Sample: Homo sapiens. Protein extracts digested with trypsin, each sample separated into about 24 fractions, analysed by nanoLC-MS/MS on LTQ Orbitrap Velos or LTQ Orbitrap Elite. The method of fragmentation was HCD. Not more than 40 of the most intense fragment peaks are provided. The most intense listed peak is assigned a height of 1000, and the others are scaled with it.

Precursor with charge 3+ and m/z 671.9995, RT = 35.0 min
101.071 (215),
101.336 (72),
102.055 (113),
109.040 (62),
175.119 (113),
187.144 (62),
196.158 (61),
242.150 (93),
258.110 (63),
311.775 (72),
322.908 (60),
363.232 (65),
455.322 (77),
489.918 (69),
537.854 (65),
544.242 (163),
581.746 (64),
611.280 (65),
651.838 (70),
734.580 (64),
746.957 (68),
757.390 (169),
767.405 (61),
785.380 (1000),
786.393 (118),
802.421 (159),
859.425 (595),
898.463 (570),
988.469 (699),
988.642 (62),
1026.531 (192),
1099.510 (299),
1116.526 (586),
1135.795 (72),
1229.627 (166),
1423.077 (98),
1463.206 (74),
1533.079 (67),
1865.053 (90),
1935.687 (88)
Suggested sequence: REEEQLLQEGEEQQLR
Posterior probability: 90%
Runners-up: none found
PTMs: none; Chemical formula: C82H136N26O33; Precursor error: +0.2 ppm; Intensity explained: 75%; Organism: Homo sapiens
Fragment annotation: 101.071: immonium Q, 102.055: immonium E, 175.119: y1, 242.150: int(QL), 258.110: int(EQ), 544.242: b4, 757.390: a6, 785.380: b6, 802.421: y6, 859.425: y7, 898.463: b7, 988.469: y8, 1026.531: b8, 1099.510: y9-NH3, 1116.526: y9, 1229.627: y10